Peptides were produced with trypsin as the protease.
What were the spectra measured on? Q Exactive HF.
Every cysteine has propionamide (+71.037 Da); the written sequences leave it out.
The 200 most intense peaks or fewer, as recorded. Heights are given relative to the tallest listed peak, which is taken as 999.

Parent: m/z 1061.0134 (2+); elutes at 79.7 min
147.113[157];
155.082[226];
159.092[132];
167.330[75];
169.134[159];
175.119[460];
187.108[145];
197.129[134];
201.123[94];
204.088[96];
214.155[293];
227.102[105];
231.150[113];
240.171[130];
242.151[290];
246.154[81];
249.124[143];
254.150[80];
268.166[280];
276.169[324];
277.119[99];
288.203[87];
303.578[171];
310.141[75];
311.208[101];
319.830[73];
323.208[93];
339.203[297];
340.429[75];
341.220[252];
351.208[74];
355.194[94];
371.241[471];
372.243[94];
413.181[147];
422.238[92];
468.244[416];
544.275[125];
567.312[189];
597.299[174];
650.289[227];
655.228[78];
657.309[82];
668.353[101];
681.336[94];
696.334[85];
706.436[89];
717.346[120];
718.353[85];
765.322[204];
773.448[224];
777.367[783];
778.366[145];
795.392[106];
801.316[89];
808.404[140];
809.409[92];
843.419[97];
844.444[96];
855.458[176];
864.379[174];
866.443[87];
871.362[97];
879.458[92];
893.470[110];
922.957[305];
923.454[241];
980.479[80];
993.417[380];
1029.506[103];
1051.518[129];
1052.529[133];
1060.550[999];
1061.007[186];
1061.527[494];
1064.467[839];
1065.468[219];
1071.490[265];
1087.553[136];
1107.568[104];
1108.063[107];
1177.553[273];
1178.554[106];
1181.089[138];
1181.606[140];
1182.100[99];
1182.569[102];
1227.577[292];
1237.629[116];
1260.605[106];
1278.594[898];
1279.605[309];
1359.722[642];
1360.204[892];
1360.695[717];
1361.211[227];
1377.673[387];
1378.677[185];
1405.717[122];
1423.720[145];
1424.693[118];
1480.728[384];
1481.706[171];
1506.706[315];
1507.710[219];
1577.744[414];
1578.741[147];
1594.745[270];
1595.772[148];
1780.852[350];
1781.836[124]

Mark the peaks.
175.119 = y1 +R, 650.289 = y5, 765.322 = y6 +D, 864.379 = y7 +V, 993.417 = y8 +E, 1064.467 = y9 +A, 1177.553 = y10 +I, 1278.594 = y11 +T, 1377.673 = y12 +V, 1506.706 = y13 +E, 1577.744 = y14 +A, 922.957 = y17²⁺ +PGL, 277.119 = b2 +EF, 544.275 = b5 +PGL, 843.419 = b8 +AEV, 1260.605 = y11-H2O, 413.181 = b4-H2O, 597.299 = b6-H2O, 249.124 = a2, 1061.007 = precursor²⁺, 242.151 = internal GLA, 268.166 = internal PGL, 339.203 = internal PGLA, 468.244 = internal PGLAE, 567.312 = internal PGLAEV, 923.454 = y17²⁺ iso1, 1065.468 = y9 iso1, 1178.554 = y10 iso1, 1279.605 = y11 iso1, 1378.677 = y12 iso1, 1507.710 = y13 iso1, 1578.741 = y14 iso1

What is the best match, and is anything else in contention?
EFPGLAEVTIAEVDCTAER, 99%

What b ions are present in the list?
b2, b5 and b8.

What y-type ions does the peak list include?
y1, y5, y6, y7, y8, y9, y10, y11, y12, y13, y14 and y17.

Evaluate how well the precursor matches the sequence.
The theoretical m/z is 1061.0121, which gives an error of +1.3 ppm.

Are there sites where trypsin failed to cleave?
None.